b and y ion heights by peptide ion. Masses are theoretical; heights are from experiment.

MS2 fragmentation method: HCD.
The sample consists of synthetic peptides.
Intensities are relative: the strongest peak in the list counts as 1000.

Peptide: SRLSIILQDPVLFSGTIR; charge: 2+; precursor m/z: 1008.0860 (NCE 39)
> 175.119[240] y1
> 244.140[70] b2
> 357.224[20] b3
> 444.257[40] b4
> 446.272[20] y4
> 513.801[20] b9 2+
> 533.304[40] y5
> 557.341[50] b5
> 562.327[30] b10 2+
> 670.425[90] b6
> 680.373[40] y6
> 783.509[70] b7
> 793.457[30] y7
> 911.567[50] b8
> 989.578[1000] y9
> 1026.594[760] b9
> 1104.605[60] y10
> 1222.715[40] b11
> 1232.663[30] y11
> 1335.799[40] b12
> 1345.747[80] y12
> 1458.832[60] y13

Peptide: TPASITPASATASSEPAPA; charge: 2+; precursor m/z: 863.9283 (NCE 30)
> 187.108[1000] y2
> 199.108[10] b2
> 258.145[40] y3
> 270.145[10] b3
> 355.198[190] y4
> 357.177[20] b4
> 470.261[40] b5
> 484.240[10] y5
> 571.309[60] b6
> 739.398[20] b8
> 826.430[20] b9
> 897.468[20] b10
> 998.515[20] b11
> 1069.552[20] b12
> 1156.548[20] y13
> 1372.659[40] b15
> 1540.749[10] b17

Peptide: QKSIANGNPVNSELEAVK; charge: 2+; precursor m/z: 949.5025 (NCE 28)
> 147.113[180] y1
> 246.181[170] y2
> 257.161[60] b2
> 317.218[210] y3
> 344.193[170] b3
> 446.261[140] y4
> 457.277[60] b4
> 528.314[60] b5
> 559.345[110] y5
> 642.357[50] b6
> 688.388[40] y6
> 775.420[140] y7
> 791.397[50] b15 2+
> 813.421[290] b8
> 826.916[100] b16 2+
> 876.450[150] b17 2+
> 885.473[150] y17 2+
> 889.463[290] y8
> 1009.543[40] b10
> 1085.584[1000] y10
> 1199.627[110] y11
> 1256.648[320] y12
> 1370.691[380] y13
> 1441.728[320] y14
> 1554.812[100] y15
> 1641.844[170] y16

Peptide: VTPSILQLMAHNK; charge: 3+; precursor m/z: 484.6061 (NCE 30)
> 147.113[70] y1
> 201.123[660] b2
> 235.130[10] y4 2+
> 261.156[300] y2
> 298.176[430] b3
> 300.650[40] y5 2+
> 357.192[40] y6 2+
> 398.215[270] y3
> 421.221[40] y7 2+
> 469.252[470] y4
> 477.763[100] y8 2+
> 534.305[90] y9 2+
> 577.821[230] y10 2+
> 600.292[500] y5
> 626.348[1000] y11 2+
> 676.871[70] y12 2+
> 713.376[430] y6
> 841.435[330] y7
> 954.519[380] y8
> 1067.603[120] y9
> 1154.635[140] y10

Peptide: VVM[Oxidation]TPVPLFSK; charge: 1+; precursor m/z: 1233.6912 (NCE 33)
> 199.144[20] b2
> 234.145[30] y2
> 346.180[100] b3
> 381.213[140] y3
> 447.227[110] b4
> 494.297[30] y4
> 544.280[40] b5
> 591.350[1000] y5
> 643.348[60] b6
> 690.419[10] y6
> 787.471[270] y7
> 853.485[20] b8
> 888.519[60] y8
> 1000.554[20] b9
> 1035.554[20] y9

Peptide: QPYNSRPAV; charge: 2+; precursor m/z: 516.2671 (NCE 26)
> 118.086[160] y1
> 189.123[30] y2
> 226.119[20] b2
> 286.176[560] y3
> 389.182[20] b3
> 403.711[300] y7 2+
> 442.277[410] y4
> 452.238[210] y8 2+
> 457.728[320] b8 2+
> 529.309[1000] y5
> 643.352[860] y6
> 806.416[820] y7
> 903.468[60] y8

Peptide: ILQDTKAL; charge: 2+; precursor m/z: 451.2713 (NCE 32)
> 132.102[288] y1
> 203.139[123] y2
> 227.175[781] b2
> 331.234[589] y3
> 338.187[96] y6 2+
> 394.729[247] y7 2+
> 432.282[712] y4
> 547.309[589] y5
> 675.367[1000] y6
> 770.441[110] b7
> 788.451[589] y7